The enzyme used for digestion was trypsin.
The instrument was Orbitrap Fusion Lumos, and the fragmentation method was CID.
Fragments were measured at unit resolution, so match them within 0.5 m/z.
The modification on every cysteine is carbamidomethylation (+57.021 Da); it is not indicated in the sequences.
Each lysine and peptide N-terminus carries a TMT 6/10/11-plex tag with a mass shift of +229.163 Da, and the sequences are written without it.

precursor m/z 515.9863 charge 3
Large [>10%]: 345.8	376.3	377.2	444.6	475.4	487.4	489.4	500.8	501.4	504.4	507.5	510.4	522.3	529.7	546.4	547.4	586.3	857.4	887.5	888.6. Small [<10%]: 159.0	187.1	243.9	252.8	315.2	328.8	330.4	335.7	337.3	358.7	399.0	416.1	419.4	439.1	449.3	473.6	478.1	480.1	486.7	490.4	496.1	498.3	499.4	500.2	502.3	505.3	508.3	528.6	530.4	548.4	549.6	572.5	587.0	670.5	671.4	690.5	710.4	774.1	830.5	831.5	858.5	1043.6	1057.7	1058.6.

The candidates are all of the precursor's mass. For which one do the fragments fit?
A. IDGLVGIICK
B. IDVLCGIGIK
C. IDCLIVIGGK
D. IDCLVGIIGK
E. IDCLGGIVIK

Candidate B. The counts of b and y ions that match are 1 for A, 10 for B, 2 for C, 6 for D and 3 for E.

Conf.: 99%
Assignments:
ion	m/z
y4 2+	330.4
y5 2+	358.7
y1	376.3
y1 M+1	377.2
y6 2+	439.1
b6 2+	444.6
y2	489.4
y2 M+1	490.4
b7 2+	500.8
p-H2O 3+	510.4
b8 2+	529.7
y3	546.4
y3 M+1	547.4
b9 2+	586.3
b4	670.5
b5	830.5
b6	887.5
b8	1057.7